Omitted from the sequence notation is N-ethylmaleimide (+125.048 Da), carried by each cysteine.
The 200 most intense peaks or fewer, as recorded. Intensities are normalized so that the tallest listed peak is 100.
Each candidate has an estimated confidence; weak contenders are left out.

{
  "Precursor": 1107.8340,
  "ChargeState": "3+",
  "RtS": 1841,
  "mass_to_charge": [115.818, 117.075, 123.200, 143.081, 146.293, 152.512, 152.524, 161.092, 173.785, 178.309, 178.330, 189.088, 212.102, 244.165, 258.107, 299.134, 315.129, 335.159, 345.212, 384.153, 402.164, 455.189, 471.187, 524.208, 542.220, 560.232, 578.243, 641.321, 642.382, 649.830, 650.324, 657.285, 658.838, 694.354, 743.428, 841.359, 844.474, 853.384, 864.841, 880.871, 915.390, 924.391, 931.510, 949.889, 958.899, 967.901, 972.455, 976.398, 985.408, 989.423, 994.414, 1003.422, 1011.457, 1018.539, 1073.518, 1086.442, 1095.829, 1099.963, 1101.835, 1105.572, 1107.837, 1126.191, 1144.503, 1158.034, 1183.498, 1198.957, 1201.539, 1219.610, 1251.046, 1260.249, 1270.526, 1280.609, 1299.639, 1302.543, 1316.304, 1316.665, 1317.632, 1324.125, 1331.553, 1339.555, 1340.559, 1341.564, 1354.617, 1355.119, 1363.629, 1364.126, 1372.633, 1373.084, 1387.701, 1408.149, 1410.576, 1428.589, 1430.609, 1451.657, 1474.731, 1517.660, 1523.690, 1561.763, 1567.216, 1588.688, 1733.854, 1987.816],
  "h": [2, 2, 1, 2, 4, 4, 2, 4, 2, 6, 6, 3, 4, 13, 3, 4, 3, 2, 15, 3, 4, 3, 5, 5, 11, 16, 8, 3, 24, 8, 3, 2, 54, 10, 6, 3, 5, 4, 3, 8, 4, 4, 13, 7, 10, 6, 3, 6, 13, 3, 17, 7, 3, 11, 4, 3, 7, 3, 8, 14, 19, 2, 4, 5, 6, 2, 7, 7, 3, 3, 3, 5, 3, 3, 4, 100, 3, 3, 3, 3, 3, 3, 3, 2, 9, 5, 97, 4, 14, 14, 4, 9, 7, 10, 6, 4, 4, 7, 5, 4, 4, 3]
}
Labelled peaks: 244.165 y2; 345.212 y3; 642.382 y6; 743.428 y7; 844.474 y8; 931.510 y9; 1018.539 y10; 1105.572 y11; 1219.610 y12; 1316.665 y13; 658.838 y13²⁺; 1387.701 y14; 694.354 y14²⁺; 1474.731 y15; 1561.763 y16; 1158.034 y25²⁺; 1201.539 y26²⁺; 1280.609 y28²⁺; 1324.125 y29²⁺; 1372.633 y30²⁺; 1408.149 y31²⁺; 1451.657 y32²⁺; 1523.690 y34²⁺; 1567.216 y35²⁺; 189.088 b2; 578.243 b7; 1144.503 b13; 1302.543 b15; 1430.609 b17; 1517.660 b18; 1588.688 b19; 880.871 b21²⁺; 924.391 b22²⁺; 967.901 b23²⁺; 1003.422 b24²⁺; 1299.639 y13-NH3; 649.830 y13-H2O²⁺; 650.324 y13-NH3²⁺; 1363.629 y30-H2O²⁺; 258.107 b3-H2O; 315.129 b4-H2O; 402.164 b5-H2O; 560.232 b7-H2O; 657.285 b8-H2O; 989.423 b12-H2O; 1183.498 b14-H2O; 915.390 b22-H2O²⁺; 958.899 b23-H2O²⁺; 1987.816 b24-H2O; 994.414 b24-H2O²⁺; 1099.963 b26-H2O²⁺; 1331.553 b31-H2O²⁺; 161.092 a2; 1101.835 p-H2O³⁺; 1107.837 p³⁺; 212.102 internal-PN; 299.134 internal-PNS; 1364.126 y30-H2O²⁺ iso1
Top candidate: TSSGSSAPSSASHGTGASAGDSSAPNSSSTTPSITPK - near certain, 99%
Mods: none
Elemental formula: C131H213N41O60
Calculated mass: 3320.4876 Da
Matched intensity: 79%
Backbone bonds with an ion: 27 of 36
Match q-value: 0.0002
Measured neutral mass: 3320.480 Da

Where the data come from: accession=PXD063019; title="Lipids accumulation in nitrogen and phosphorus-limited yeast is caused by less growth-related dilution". Species in the dataset: Yarrowia lipolytica and Rhodotorula toruloides. The digestion used trypsin. Fragmented by HCD.